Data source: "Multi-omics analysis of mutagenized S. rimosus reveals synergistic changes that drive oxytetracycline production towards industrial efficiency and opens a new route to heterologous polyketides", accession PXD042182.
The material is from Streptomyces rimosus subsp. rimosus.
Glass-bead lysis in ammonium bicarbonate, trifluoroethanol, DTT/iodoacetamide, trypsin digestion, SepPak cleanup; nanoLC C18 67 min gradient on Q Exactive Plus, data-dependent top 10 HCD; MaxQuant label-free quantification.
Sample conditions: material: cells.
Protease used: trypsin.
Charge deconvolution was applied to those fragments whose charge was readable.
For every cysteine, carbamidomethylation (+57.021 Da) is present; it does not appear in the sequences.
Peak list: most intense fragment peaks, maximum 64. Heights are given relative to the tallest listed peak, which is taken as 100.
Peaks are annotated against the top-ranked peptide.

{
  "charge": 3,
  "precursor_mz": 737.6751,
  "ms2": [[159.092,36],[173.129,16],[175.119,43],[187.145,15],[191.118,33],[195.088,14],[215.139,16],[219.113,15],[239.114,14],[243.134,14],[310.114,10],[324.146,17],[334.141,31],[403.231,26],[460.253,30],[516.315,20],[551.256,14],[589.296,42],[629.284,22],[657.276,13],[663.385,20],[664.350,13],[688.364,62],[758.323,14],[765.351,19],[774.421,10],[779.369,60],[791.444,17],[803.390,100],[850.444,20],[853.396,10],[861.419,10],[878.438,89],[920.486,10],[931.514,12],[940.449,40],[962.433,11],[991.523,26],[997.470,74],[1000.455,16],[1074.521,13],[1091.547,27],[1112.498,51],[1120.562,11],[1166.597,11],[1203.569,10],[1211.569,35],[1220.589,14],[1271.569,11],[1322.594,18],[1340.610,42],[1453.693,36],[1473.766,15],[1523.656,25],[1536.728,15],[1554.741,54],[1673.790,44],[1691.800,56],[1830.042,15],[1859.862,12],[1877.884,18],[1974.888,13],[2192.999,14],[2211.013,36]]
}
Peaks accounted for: y1 +R at 175.12, y4 +AVD at 460.25, y5 +E at 589.30, y6 +V at 688.36, y7 +D at 803.39, y8 +H at 940.45, y9 +G at 997.47, y10 +D at 1112.50, y11 +V at 1211.57, y12 +E at 1340.61, y13 +I at 1453.69, y14 +T at 1554.74, y15 +H at 1691.80, y16 +W at 1877.88, b2 +AF at 219.11, b3 +D at 334.14, b5 +WH at 657.28, b6 +T at 758.32, b8 +IE at 1000.46, b11 +VDG at 1271.57, b13 +HD at 1523.66, y12-18 at 1322.59, y14-18 at 1536.73, y15-18 at 1673.79, y16-18 at 1859.86, y17-18 at 1974.89, b7-18 at 853.40, a2 at 191.12, a5 at 629.28, prec at 2211.01, internal TI-28 at 187.15, internal GH at 195.09, internal TI at 215.14, internal HT at 239.11, internal IE at 243.13, internal DGH at 310.11, internal WH at 324.15, immonium W at 159.09
Candidates, best first: {"AFDWHTIEVDGHDVEAVDR": "confident, 99%"}
Molecular formula: C97H139N27O33 | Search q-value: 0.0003 | Protein: Transketolase 2 (tktB, A0ABY3YVY9)